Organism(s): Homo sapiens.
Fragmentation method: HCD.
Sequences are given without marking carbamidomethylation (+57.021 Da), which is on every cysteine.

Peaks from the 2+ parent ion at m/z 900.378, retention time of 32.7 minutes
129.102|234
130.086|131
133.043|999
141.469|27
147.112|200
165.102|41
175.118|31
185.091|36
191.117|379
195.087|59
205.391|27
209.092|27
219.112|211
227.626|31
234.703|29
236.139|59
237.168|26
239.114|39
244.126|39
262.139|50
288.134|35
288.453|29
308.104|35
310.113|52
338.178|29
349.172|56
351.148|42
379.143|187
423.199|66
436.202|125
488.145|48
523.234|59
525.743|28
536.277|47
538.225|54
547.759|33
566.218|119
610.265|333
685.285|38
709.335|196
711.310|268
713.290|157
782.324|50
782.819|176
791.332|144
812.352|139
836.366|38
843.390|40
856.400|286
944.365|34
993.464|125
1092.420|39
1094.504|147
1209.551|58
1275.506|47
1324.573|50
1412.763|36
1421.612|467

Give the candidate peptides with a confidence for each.
AFCPDDTHFVSSSSDK
Est. probability: 0.99

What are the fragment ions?
y1-H2O at 129.102, y1-NH3 at 130.086, C(cam) immonium at 133.043, y1 at 147.112, a2 at 191.117, b2 at 219.112, internal TH at 239.114, y2-H2O at 244.126, y2 at 262.139, internal FC at 308.104, y3 at 349.172, a3 at 351.148, b3 at 379.143, y4 at 436.202, internal CPDD at 488.145, y5 at 523.234, y10^2 at 547.759, internal PDDTH at 566.218, y6 at 610.265, y7 at 709.335, y13^2 at 711.310, internal PDDTHF at 713.290, y14-H2O^2 at 782.324, y14-NH3^2 at 782.819, y14^2 at 791.332, y8 at 856.400, b8 at 944.365, y9 at 993.464, y10 at 1094.504, y11 at 1209.551, y12 at 1324.573, y13 at 1421.612

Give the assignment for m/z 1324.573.
What appears at m/z 1324.573 is y12, namely the last 12 residues (DDTHFVSSSSDK), charge 1+.

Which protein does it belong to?
Superkiller complex protein 8 (SKIC8, Q9GZS3), residues 239 to 254.